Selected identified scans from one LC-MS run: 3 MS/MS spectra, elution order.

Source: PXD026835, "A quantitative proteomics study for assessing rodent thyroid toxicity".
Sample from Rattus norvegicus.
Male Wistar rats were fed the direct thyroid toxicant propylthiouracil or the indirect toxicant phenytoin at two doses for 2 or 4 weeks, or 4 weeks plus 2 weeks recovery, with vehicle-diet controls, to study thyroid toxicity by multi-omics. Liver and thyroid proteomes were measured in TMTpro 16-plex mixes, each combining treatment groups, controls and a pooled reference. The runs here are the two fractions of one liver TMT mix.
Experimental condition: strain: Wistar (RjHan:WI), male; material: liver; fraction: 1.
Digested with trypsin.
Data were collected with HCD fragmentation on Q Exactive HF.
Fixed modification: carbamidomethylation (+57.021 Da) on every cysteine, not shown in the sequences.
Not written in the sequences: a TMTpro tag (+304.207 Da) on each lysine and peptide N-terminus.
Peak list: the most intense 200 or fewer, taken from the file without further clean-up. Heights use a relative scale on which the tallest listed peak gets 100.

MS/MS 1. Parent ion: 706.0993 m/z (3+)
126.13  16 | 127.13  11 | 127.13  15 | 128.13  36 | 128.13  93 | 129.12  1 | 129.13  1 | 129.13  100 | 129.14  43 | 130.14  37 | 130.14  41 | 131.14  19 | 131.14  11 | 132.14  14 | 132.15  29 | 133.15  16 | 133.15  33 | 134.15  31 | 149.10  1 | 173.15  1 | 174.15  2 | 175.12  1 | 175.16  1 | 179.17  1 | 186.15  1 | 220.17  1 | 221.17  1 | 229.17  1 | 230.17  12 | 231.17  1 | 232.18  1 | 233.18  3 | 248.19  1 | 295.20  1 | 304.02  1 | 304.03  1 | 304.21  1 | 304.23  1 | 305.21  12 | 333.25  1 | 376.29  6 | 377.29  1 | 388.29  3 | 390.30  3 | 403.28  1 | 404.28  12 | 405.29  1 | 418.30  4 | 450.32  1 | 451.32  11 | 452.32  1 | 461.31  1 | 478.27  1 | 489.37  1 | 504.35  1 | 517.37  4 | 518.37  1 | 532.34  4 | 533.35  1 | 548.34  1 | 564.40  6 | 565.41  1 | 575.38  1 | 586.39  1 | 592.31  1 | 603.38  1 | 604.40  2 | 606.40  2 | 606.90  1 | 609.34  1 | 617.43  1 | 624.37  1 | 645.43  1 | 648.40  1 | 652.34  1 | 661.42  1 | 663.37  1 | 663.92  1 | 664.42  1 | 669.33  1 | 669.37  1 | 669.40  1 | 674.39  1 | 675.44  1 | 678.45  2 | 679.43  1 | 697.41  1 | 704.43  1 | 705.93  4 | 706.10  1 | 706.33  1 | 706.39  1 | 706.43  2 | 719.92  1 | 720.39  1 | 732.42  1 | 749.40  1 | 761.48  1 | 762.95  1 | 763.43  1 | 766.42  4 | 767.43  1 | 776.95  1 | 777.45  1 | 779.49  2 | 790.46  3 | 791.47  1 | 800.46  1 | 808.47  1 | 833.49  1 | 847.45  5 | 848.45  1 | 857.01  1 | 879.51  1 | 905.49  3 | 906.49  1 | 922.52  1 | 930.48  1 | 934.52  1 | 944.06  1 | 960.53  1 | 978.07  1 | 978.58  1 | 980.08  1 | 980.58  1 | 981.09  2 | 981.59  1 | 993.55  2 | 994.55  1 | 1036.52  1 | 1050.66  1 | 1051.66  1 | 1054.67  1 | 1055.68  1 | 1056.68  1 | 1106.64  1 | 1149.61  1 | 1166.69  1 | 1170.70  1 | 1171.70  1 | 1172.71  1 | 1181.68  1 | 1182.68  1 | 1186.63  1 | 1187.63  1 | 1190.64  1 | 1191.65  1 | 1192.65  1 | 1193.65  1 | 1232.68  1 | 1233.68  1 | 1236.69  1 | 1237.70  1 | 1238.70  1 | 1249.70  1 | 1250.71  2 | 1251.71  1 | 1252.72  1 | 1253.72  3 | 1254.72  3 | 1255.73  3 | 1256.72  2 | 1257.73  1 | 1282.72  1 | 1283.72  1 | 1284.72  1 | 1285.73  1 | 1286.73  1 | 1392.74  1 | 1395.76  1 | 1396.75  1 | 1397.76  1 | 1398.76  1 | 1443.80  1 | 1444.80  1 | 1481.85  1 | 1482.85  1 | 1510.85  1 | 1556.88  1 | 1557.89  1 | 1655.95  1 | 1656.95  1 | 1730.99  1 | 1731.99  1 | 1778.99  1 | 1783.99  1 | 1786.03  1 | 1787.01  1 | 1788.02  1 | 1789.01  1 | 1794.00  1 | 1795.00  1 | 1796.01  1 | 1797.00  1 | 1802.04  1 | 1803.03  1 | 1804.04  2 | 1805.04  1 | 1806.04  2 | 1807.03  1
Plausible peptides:
  VLSADDKTNIK - 99%
Modified residues: only the fixed ones | Chemical formula: C75[13C]21H165N17[15N]6O28 | Monoisotopic mass: 2115.2721 Da | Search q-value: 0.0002
Peak identities: 129.13 tag reporter, 128.13 tag reporter, 129.14 tag reporter, 130.14 tag reporter, 130.14 tag reporter, 128.13 tag reporter, 133.15 tag reporter, 134.15 tag reporter, 132.15 tag reporter, 131.14 tag reporter, 133.15 tag reporter, 126.13 tag reporter, 127.13 tag reporter, 132.14 tag reporter, 404.28 b1, 305.21 cleaved tag, 127.13 tag reporter, 131.14 tag reporter, 451.32 y1, 564.40 y2, 376.29 a1, 517.37 b2, 790.46 b5, 905.49 b6, 604.40 b3, 678.45 y3, 779.49 y4, 606.40 y5++, 452.32 y1 isotope, 776.95 b9++, 405.29 b1 isotope, 663.92 y6++, 675.44 b4, 791.47 b5 isotope, 565.41 y2 isotope, 129.13 tag reporter, 706.10 parent+++, 586.39 b3-H2O, 761.48 y4-H2O, 606.90 y5++ isotope, 777.45 b9++ isotope, 489.37 a2, 669.40 b7++, 648.40 int. KTN, 833.49 b10++, 663.37 int. DDK, 377.29 a1 isotope, 661.42 y3-NH3, 857.01 y10++, 906.49 b6 isotope, 518.37 b2 isotope, 719.92 b8++, 763.43 int. DKTN, 800.46 y9++, 664.42 y6++ isotope

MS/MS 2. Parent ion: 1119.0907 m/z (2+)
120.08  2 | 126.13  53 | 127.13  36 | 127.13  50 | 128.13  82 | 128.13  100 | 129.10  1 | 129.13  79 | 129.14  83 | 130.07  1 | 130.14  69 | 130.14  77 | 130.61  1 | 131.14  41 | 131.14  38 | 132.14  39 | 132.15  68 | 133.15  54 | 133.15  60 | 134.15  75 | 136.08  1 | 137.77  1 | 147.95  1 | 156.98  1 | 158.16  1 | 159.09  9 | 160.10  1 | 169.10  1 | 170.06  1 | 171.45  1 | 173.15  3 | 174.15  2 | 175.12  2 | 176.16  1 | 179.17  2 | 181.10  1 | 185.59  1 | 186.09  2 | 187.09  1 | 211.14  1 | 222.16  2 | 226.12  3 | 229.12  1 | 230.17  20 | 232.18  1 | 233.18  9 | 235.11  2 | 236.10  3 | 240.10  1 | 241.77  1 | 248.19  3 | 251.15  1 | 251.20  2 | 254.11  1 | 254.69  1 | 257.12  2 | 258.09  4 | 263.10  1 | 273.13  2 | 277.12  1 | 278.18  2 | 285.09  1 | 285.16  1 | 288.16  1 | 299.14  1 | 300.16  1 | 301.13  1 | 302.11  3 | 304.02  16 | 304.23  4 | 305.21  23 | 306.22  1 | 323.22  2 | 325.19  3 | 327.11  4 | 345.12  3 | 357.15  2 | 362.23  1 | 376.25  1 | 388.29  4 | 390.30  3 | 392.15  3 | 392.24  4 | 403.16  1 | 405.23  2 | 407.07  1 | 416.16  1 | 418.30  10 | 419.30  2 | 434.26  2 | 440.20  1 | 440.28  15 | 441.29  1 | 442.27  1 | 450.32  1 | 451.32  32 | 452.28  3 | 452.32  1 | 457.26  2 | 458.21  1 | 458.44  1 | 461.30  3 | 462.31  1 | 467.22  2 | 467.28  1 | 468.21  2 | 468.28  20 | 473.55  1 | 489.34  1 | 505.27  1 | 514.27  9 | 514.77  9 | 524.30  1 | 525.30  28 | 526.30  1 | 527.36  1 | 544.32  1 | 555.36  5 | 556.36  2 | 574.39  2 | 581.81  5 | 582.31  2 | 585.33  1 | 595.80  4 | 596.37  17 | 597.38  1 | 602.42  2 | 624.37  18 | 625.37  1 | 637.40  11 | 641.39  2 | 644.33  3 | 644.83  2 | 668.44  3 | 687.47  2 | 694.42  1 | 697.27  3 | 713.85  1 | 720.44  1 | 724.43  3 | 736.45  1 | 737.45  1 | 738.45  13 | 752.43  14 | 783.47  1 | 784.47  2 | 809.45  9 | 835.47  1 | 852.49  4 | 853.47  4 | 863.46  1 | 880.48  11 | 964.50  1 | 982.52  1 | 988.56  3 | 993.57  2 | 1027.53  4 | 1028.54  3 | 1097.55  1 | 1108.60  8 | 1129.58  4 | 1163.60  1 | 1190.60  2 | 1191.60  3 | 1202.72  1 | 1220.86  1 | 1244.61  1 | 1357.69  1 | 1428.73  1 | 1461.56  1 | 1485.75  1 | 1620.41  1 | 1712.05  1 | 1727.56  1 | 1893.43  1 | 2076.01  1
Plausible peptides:
  YGVQGALDFEDTWK - 99%
Modified residues: only the fixed ones | Chemical formula: C91[13C]14H155N19[15N]4O30 | Monoisotopic mass: 2236.1661 Da | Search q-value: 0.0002
Peak identities: 128.13 tag reporter, 129.14 tag reporter, 128.13 tag reporter, 129.13 tag reporter, 130.14 tag reporter, 134.15 tag reporter, 130.14 tag reporter, 132.15 tag reporter, 133.15 tag reporter, 133.15 tag reporter, 126.13 tag reporter, 127.13 tag reporter, 131.14 tag reporter, 132.14 tag reporter, 131.14 tag reporter, 127.13 tag reporter, 451.32 y1, 525.30 b2, 305.21 cleaved tag, 468.28 b1, 624.37 b3, 596.37 a3, 440.28 a1, 752.43 b4, 738.45 y3, 637.40 y2, 880.48 b6, 159.09 imm W, 809.45 b5, 1108.60 b8, 852.49 a6, 853.47 y4, 1129.58 y6, 392.15 int. DFE, 724.43 a4, 120.08 imm F, 235.11 int. DF-CO, 993.57 b7, 186.09 int. QG, 257.12 int. QGA, 277.12 int. FE, 982.52 y5, 1244.61 y7, 597.38 a3 isotope, 526.30 b2 isotope, 263.10 int. DF, 1357.69 y8, 160.10 imm W isotope, 1485.75 y10, 136.08 imm Y, 625.37 b3 isotope, 300.16 int. ALD, 964.50 y5-H2O, 452.32 y1 isotope, 306.22 cleaved tag isotope, 285.16 int. GVQ, 1428.73 y9, 863.46 b6-NH3, 403.16 int. DTW, 720.44 y3-H2O, 835.47 y4-H2O, 229.12 int. LD, 441.29 a1 isotope

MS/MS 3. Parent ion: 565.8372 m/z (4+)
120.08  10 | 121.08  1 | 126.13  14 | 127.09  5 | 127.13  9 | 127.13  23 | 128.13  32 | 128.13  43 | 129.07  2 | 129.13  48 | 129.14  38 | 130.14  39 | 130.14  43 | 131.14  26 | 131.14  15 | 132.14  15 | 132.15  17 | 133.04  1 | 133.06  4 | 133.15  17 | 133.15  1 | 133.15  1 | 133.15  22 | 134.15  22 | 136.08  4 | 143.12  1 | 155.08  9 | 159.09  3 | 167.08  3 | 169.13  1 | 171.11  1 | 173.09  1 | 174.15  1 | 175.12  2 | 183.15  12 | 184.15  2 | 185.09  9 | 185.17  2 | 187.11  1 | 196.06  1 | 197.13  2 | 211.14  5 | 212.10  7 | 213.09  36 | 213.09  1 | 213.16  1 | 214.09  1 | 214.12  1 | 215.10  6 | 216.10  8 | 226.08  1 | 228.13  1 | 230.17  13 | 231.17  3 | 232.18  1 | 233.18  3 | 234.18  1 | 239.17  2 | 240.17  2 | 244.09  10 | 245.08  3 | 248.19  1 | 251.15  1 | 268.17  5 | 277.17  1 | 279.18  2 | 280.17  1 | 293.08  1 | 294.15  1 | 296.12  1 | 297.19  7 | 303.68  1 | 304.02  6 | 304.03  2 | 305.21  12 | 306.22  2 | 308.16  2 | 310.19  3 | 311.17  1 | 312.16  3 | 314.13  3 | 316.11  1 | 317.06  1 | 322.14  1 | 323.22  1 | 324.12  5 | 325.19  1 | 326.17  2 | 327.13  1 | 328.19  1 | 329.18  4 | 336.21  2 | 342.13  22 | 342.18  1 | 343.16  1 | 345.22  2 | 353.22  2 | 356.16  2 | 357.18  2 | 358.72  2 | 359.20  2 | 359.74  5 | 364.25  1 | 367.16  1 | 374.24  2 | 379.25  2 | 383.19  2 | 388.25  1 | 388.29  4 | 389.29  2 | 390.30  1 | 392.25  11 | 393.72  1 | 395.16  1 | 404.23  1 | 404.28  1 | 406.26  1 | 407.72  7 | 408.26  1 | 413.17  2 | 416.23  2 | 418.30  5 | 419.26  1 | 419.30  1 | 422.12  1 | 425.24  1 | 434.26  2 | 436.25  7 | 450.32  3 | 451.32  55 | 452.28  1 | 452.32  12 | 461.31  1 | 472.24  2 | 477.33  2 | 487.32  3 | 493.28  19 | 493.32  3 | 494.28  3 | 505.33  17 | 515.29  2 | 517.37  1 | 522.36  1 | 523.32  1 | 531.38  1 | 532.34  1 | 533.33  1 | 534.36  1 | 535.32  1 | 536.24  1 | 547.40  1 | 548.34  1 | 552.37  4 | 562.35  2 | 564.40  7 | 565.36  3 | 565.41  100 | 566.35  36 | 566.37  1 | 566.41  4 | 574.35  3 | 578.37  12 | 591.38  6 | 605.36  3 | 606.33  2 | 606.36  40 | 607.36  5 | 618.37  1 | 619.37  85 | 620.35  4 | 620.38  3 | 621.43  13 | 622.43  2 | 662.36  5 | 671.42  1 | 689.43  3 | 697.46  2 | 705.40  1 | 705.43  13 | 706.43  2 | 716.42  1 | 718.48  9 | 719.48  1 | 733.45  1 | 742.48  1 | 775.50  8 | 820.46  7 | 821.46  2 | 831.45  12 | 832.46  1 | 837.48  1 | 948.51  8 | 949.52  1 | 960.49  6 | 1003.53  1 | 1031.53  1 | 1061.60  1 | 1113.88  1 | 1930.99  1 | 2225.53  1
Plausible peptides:
  MGLVDQLVDPLGPGIK - 99%
Modified residues: only the fixed ones | Chemical formula: C90[13C]14H176N20[15N]4O28S | Monoisotopic mass: 2259.3158 Da | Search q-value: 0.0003
Peak identities: 451.32 y1, 129.13 tag reporter, 128.13 tag reporter, 130.14 tag reporter, 606.36 b3, 130.14 tag reporter, 129.14 tag reporter, 128.13 tag reporter, 131.14 tag reporter, 127.13 tag reporter, 133.15 tag reporter, 134.15 tag reporter, 493.28 b2, 132.15 tag reporter, 133.15 tag reporter, 131.14 tag reporter, 132.14 tag reporter, 126.13 tag reporter, 621.43 y3, 705.43 b4, 452.32 y1 isotope, 305.21 cleaved tag, 578.37 a3, 127.13 tag reporter, 718.48 y4, 775.50 y5, 948.51 b6, 436.25 b1, 820.46 b5, 212.10 int. GPG, 359.74 y4++, 268.17 int. PLG, 607.36 b3 isotope, 312.16 int. VDP, 493.32 y7++, 494.28 b2 isotope, 821.46 b5 isotope, 357.18 int. DQL, 326.17 int. DPL, 383.19 int. DPLG, 706.43 b4 isotope, 622.43 y3 isotope, 306.22 cleaved tag isotope, 719.48 y4 isotope, 949.52 b6 isotope, 408.26 a1, 328.19 int. LVD, 1061.60 b7, 133.15 tag reporter, 133.15 tag reporter, 535.32 int. PLGPGI, 325.19 int. LGPG, 425.24 int. LVDP, 343.16 int. VDQ, 388.25 y5++